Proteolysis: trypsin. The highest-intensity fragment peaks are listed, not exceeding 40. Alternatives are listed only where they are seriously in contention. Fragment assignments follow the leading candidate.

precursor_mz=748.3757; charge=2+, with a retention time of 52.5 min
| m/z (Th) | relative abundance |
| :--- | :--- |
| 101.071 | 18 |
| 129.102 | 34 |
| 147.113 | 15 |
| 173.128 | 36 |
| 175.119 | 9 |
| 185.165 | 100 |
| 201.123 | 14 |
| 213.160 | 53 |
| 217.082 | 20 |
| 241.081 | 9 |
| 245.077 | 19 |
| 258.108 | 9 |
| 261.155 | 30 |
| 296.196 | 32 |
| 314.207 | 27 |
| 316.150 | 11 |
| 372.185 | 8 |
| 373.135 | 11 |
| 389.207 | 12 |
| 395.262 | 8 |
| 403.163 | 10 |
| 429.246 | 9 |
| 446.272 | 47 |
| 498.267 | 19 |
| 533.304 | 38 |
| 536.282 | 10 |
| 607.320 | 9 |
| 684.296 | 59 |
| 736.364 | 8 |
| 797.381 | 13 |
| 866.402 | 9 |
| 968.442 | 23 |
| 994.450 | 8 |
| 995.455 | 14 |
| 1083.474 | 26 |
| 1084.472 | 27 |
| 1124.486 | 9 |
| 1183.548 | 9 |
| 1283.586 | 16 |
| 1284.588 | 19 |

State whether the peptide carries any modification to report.
Yes. Present: trioxidation on C9.

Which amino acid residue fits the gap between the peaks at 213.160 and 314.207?
Peak-to-peak difference 101.047; matches threonine (T), residue mass 101.048.

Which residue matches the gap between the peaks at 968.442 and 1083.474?
A gap of 115.032 fits aspartate (D), residue mass 115.027.

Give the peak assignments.
185.165 a2, 684.296 y6, 213.160 b2, 446.272 y4, 533.304 y5, 173.128 TV-CO internal, 129.102 y1-H2O, 296.196 b3-H2O, 261.155 y2, 1084.472 y10 M+1, 314.207 b3, 1083.474 y10, 968.442 y9, 1284.588 y12 M+1, 1283.586 y12, 147.113 y1, 201.123 TV internal, 797.381 y7, 316.150 TVD internal, 429.246 y4-NH3, 395.262 b4-H2O

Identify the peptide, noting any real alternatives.
VITVDGNIC[Trioxidation]SGKNK
Assignment confidence: highly likely

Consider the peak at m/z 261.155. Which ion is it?
That's y2 at m/z 261.155, in other words the last 2 residues (NK), charge 1+.